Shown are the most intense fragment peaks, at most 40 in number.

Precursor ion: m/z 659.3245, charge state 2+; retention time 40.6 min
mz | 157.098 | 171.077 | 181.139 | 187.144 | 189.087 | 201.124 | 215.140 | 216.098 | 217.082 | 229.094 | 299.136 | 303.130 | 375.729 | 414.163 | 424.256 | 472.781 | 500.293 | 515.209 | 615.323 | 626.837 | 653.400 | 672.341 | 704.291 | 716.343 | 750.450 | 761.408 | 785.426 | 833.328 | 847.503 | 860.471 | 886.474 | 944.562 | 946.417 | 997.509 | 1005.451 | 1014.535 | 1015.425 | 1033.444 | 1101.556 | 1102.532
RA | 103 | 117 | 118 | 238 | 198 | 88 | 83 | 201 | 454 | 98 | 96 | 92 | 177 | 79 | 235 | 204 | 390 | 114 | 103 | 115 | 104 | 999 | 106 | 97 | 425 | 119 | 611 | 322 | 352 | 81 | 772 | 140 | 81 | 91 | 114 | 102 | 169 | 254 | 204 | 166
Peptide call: TDSQTIGDFATR[Label:13C(6)] (0.99)
Cleavages seen: 8 of 11; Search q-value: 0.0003; Taxon: Homo sapiens; Order taken from the database: T1-D2, F9-T11
Fragment matches:
- y6, 672.34
- y8, 886.47
- y7, 785.43
- b2, 217.08
- y4, 500.29
- internal-TI-28, 187.14
- y10, 1101.56
- internal-SQ, 216.10
- a2, 189.09
- y1, 181.14
- b5-18, 515.21
- y5, 615.32
- y9, 1014.54
- y9-17, 997.51
- internal-TI, 215.14
- b4-18, 414.16

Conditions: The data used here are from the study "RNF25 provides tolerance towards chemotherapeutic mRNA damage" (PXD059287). organism=Homo sapiens. SILAC HAP1 lysates (RIPA, 500 mM NaCl, sonication) pooled 1:1:1, acetone precipitated, trypsin digested; diGly antibody or TiO2 enrichment, SCX fractionation, StageTips; nanoLC C18 55 cm, DDA top15 HCD on Orbitrap. Sample details: strain: HAP1; material: cells; dose: 5 µM; time: 4 hours; extract: diGly (ubiquitin remnant) peptide enrichment. Digestion enzyme: trypsin. Instrument: Q Exactive Plus (fragmentation by HCD).